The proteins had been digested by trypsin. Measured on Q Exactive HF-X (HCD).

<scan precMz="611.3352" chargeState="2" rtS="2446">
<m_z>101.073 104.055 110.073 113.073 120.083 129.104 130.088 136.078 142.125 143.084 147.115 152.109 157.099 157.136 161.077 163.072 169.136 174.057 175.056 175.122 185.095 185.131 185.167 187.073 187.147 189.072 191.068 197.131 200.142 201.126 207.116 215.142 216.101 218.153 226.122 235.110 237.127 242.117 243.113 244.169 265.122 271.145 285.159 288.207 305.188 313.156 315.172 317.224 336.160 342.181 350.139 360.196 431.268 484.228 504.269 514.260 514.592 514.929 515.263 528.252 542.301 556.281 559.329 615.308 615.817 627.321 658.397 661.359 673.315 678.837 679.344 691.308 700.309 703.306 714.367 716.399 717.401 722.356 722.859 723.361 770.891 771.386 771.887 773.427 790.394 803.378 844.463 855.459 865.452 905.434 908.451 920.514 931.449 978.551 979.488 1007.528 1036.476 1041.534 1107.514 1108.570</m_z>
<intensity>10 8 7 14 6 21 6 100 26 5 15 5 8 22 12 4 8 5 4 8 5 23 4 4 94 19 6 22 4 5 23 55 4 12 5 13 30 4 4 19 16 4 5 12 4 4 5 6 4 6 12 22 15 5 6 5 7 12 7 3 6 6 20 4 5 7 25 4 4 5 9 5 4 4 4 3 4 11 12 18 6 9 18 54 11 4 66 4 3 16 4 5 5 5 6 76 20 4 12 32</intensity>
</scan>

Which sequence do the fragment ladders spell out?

Neutral precursor mass: 1220.656 Da, from m/z 611.3352 at charge 2+.

y series, reading in from the C-terminus, initial value water plus a proton (19.018):
y1 147.115: +128.097 = K
y2 218.153: +71.038 = A
y3 317.224: +99.071 = V
y4 431.268: +114.044 = N
y5 559.329: +128.061 = Q
y6 658.397: +99.068 = V
y7 773.427: +115.030 = D
y8 844.463: +71.036 = A
y9 1007.528: +163.065 = Y
y10 1108.570: +101.042 = T
Subtracting the last y ion from MH+: 113.09 = L/I

Sequence matched: ITYADVQNVAK (theoretical mass 1220.640 Da). Telling L from I takes more than these masses.

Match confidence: 99%
Ions assigned: y1 +K 147.115, y2 +A 218.153, y3 +V 317.224, y4 +N 431.268, y5 +Q 559.329, y6 +V 658.397, y7 +D 773.427, y8 +A 844.463, y9 +Y 1007.528, y9^2 504.269, y10 +T 1108.570, b2 +IT 215.142, y1-H2O 129.104, y1-NH3 130.088, y2-H2O 200.142, y2-NH3 201.126, y5-NH3 542.301, b2-H2O 197.131, b3-H2O 360.196, a2 187.147, int AD 187.073, int YA-CO 207.116, int YA 235.110, int TY-CO 237.127, int QN 243.113, int TY 265.122, int NVA 285.159, int TYA 336.160, int VQN 342.181, int YAD 350.139, imm Q 101.073, imm Y 136.078
Likely also present: IAMDENLEGTK (2+, m/z 610.81): b2 185.131, y3 305.188, y6 661.359, y8 905.434, y9 1036.476, y10 1107.514